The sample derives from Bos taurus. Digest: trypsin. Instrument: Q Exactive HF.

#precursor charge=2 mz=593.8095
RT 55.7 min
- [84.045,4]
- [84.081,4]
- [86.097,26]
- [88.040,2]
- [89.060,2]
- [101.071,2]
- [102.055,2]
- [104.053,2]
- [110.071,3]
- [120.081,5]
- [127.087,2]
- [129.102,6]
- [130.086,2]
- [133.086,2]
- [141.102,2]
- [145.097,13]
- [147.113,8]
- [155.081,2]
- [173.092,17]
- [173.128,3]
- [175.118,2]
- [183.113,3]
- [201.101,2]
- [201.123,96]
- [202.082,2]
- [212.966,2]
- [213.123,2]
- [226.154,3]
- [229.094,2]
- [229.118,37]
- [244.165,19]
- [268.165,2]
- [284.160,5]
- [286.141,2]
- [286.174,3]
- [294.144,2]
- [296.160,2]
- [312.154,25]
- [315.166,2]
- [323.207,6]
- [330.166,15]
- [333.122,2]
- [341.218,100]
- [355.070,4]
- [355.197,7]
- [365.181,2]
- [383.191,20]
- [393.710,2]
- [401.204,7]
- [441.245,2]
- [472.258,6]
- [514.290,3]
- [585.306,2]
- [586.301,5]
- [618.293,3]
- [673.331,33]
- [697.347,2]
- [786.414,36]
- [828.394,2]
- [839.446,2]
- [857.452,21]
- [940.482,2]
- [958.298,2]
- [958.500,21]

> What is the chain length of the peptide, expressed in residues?
Length: 11 residues.

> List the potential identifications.
DLTALSNMPPK (confidence 99%)

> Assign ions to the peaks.
84.081: Imm-K-NH3, 86.097: Imm-L/I, 88.040: a1, 104.053: Imm-M, 129.102: y1-H2O, 130.086: y1-NH3, 145.097: int(TA-CO), 147.113: y1, 155.081: int(TA-H2O), 173.092: int(TA), 201.123: a2, 202.082: int(SN), 226.154: y2-H2O, 229.118: b2, 244.165: y2, 268.165: int(LTA-H2O), 286.174: int(LTA), 312.154: b3-H2O, 315.166: int(LSN), 323.207: y3-H2O, 330.166: b3, 333.122: int(SNM), 341.218: y3, 383.191: b4-H2O, 393.710: y7 2+, 401.204: b4, 472.258: y4, 514.290: b5, 586.301: y5, 673.331: y6, 697.347: b7-H2O, 786.414: y7, 828.394: b8-H2O, 839.446: y8-H2O, 857.452: y8, 940.482: y9-H2O, 958.500: y9

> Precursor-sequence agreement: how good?
By calculation the m/z is 593.8105, which means an error of -1.6 ppm.

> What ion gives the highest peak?
m/z 341.218 is identified as y3, representing the last 3 residues (PPK), charge 1+.

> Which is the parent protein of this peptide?
Aminopeptidase N (ANPEP, P79098), residues 239 to 249; number of other genes with the same peptide: 1.

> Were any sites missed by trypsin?
There are none.